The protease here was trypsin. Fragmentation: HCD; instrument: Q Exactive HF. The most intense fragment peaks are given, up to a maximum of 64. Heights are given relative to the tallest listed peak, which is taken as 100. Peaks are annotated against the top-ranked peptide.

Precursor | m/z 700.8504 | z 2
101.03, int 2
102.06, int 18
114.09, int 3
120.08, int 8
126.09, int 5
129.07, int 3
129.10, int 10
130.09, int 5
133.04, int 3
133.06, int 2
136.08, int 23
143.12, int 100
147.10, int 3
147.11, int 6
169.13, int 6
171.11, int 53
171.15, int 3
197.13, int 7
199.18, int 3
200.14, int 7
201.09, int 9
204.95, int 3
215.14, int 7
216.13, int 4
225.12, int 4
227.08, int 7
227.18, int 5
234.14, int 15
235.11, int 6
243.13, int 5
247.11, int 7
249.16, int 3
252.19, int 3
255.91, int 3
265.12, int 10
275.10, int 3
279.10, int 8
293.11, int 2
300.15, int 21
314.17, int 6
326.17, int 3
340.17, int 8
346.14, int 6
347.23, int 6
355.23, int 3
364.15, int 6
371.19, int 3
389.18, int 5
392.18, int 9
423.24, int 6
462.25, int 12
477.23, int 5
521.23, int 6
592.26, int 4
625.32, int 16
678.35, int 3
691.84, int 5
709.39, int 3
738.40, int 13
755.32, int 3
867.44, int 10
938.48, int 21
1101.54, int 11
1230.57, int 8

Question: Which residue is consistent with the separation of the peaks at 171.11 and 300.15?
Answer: The interval measures 129.04 and matches glutamate (E), residue mass 129.04.

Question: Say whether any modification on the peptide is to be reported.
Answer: No modifications to list.

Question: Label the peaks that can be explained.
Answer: 147.11 [y1], 234.14 [y2], 347.23 [y3], 462.25 [y4], 625.32 [y5], 738.40 [y6], 867.44 [y7], 938.48 [y8], 1101.54 [y9], 171.11 [b2], 300.15 [b3], 129.10 [y1-H2O], 130.09 [y1-NH3], 216.13 [y2-H2O], 143.12 [a2], 691.84 [precursor-H2O 2+], 201.09 [AE internal], 215.14 [IE-CO internal], 225.12 [IE-H2O internal], 235.11 [YA internal], 243.13 [IE internal], 265.12 [EY-CO internal], 275.10 [EY-H2O internal], 279.10 [YD internal], 293.11 [EY internal], 314.17 [AEL internal], 346.14 [EYA-H2O internal], 364.15 [EYA internal], 392.18 [LYD internal], 477.23 [IEYA internal], 521.23 [ELYD internal], 102.06 [imm E], 136.08 [imm Y]

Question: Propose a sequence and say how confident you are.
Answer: GIEYAELYDISK (prob. 0.99)